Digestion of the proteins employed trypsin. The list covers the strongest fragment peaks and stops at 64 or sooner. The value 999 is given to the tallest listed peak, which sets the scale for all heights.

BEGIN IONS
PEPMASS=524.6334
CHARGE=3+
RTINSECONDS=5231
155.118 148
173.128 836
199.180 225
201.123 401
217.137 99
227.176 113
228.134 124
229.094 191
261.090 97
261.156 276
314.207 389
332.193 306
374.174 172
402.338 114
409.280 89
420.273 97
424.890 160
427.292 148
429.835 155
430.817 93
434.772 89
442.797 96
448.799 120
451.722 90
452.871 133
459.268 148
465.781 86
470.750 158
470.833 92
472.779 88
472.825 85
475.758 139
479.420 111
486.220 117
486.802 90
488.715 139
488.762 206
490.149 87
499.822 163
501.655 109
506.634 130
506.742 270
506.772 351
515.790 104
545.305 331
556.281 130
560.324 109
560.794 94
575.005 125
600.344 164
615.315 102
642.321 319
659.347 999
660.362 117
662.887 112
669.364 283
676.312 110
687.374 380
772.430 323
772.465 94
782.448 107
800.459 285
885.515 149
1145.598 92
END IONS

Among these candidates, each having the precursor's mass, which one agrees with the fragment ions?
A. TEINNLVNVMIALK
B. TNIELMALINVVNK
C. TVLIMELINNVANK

C, namely TVLIMELINNVANK.

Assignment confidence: confident
What each peak is:
m/z 173.13: a2+
m/z 199.18: int(LI-CO)
m/z 201.12: b2+
m/z 227.18: int(LI)
m/z 228.13: int(IN)
m/z 229.09: int(NN)
m/z 261.09: int(ME)
m/z 261.16: y2+
m/z 314.21: b3+
m/z 332.19: y3+
m/z 374.17: int(IME)
m/z 409.28: b4-H2O+
m/z 427.29: b4+
m/z 545.31: y5+
m/z 642.32: y6-NH3+
m/z 659.35: y6+
m/z 669.36: b6-H2O+
m/z 687.37: b6+
m/z 772.43: y7+
m/z 772.47: a7+
m/z 782.45: b7-H2O+
m/z 800.46: b7+
m/z 885.52: y8+
m/z 1145.60: y10+